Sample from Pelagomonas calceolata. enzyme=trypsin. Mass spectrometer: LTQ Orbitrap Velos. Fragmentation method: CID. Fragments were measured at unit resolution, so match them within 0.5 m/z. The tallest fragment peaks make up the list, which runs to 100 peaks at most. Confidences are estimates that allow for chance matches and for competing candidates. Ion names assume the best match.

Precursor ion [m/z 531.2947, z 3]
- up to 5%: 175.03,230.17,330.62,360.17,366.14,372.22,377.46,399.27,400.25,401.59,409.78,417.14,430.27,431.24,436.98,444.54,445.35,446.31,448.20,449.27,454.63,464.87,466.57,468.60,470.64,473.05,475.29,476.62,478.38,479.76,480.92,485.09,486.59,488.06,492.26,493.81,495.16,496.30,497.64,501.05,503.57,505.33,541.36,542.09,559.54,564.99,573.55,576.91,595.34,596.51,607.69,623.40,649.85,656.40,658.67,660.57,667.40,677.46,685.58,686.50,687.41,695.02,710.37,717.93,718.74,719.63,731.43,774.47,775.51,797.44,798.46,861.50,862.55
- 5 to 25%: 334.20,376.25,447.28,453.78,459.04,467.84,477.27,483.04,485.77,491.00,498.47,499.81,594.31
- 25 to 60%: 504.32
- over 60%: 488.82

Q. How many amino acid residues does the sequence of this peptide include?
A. A total of 10 residues.

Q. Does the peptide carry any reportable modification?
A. Yes. Reportable: a TMT 6/10/11-plex tag on the N-terminus, oxidation on M4, oxidation on M8 and a TMT 6/10/11-plex tag on K10.

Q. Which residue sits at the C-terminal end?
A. K, that is, lysine.

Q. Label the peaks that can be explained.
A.
- 376.25: y1 +K[TMT6plex]
- 447.28: y2 +A
- 594.31: y3 +M[Oxidation]
- 409.78: y5^2 +SH
- 400.25: b2 +[TMT6plex]-GI
- 774.47: b5 +IM[Oxidation]N
- 861.50: b6 +S
- 431.24: b6^2
- 499.81: b7^2 +H
- 491.00: b7-H2O^2
- 448.20: y2 iso1
- 595.34: y3 iso1
- 775.51: b5 iso1
- 862.55: b6 iso1

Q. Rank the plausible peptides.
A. [TMT6plex]-GIIM[Oxidation]NSHM[Oxidation]AK[TMT6plex]
Confidence in the match: confident